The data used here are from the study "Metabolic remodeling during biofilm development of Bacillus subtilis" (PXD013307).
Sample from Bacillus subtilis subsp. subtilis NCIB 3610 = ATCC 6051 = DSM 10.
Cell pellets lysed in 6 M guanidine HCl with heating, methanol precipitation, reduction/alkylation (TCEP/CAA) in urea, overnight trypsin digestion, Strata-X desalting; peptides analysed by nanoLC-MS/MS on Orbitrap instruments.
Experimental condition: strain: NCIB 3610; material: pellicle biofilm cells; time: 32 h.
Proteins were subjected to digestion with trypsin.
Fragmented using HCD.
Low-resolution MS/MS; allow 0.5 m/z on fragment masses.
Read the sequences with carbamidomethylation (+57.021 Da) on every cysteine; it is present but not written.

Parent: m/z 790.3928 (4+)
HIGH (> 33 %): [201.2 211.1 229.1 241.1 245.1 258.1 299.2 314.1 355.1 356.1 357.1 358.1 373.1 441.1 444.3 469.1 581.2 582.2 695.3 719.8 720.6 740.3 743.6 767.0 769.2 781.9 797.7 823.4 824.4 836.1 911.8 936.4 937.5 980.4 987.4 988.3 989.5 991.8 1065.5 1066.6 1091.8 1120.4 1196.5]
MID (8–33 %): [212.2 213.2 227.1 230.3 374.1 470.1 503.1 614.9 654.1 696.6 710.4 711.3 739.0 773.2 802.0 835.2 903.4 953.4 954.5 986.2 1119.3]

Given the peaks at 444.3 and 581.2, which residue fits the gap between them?
The match is histidine (H): gap 136.9, residue mass 137.1.

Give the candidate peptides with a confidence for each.
- AVQEDILSSEQHGYYPLYEIQNHSPLK, 99%

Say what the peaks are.
| m/z | ion |
|---|---|
| 357.1 | y3 |
| 444.3 | y4 |
| 581.2 | y5 |
| 695.3 | y6 |
| 823.4 | y7 |
| 936.4 | y8 |
| 1065.5 | y9 |
| 911.8 | y15(2+) |
| 980.4 | y16(2+) |
| 654.1 | y16(3+) |
| 696.6 | y17(3+) |
| 835.2 | y21(3+) |
| 299.2 | b3 |
| 824.4 | y7+i |

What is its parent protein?
Plipastatin synthase subunit B (ppsB, P39846), residues 321 to 347.

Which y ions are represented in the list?
y3, y4, y5, y6, y7, y8, y9, y15, y16, y17 and y21.